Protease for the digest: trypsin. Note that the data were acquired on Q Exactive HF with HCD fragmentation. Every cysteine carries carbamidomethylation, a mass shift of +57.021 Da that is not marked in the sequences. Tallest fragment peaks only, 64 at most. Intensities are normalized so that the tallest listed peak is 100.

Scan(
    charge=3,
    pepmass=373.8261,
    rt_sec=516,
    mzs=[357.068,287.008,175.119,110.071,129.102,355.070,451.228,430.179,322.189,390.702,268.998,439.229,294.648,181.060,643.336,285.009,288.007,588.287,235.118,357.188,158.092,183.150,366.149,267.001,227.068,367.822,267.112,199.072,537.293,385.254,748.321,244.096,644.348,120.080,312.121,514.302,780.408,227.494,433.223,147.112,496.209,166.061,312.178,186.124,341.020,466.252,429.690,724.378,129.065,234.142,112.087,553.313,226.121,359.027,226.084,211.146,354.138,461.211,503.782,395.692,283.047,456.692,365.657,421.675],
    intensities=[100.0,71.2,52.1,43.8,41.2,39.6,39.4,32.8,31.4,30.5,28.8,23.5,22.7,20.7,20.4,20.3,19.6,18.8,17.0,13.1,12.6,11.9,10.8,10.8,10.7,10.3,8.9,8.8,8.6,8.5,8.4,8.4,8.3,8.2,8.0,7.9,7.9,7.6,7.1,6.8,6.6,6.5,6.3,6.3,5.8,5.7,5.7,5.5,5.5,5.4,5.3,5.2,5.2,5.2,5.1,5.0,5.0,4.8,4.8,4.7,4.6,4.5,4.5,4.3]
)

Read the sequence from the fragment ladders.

The precursor at m/z 373.8261, charge 3+, has a neutral mass of 1118.456 Da.

y series, read from the C-terminus, starting from water plus a proton (19.018):
y1 175.119: +156.101 = R
y2 322.189: +147.070 = F
y3 451.228: +129.039 = E
y4 588.287: +137.059 = H
y5 748.321: +160.034 = C(+57.02)
From: last y ion; to: whole peptide (MH+); difference: 371.14 = a gap that this step does not resolve

Putting the steps together: [gap 371.14]CHEFR. This is not a full sequence.

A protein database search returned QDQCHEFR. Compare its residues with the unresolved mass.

QDQ accounts for the 371.14 gap (calc. 371.144).
The peptide's calculated mass is 1118.456 Da.

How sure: almost certain
Fragment assignments:
m/z 110.071: immonium H
m/z 112.087: immonium R-NH3
m/z 120.080: immonium F
m/z 158.092: y1-NH3
m/z 175.119: y1
m/z 226.084: b2-H2O
m/z 226.121: y3++
m/z 227.068: b2-NH3
m/z 244.096: b2
m/z 294.648: y4++
m/z 322.189: y2
m/z 354.138: b3-H2O
m/z 365.657: y5-H2O++
m/z 366.149: y5-NH3++
m/z 367.822: precursor-H2O+++
m/z 429.690: y6-H2O++
m/z 430.179: y6-NH3++
m/z 433.223: y3-H2O
m/z 451.228: y3
m/z 496.209: y7++
m/z 588.287: y4
m/z 748.321: y5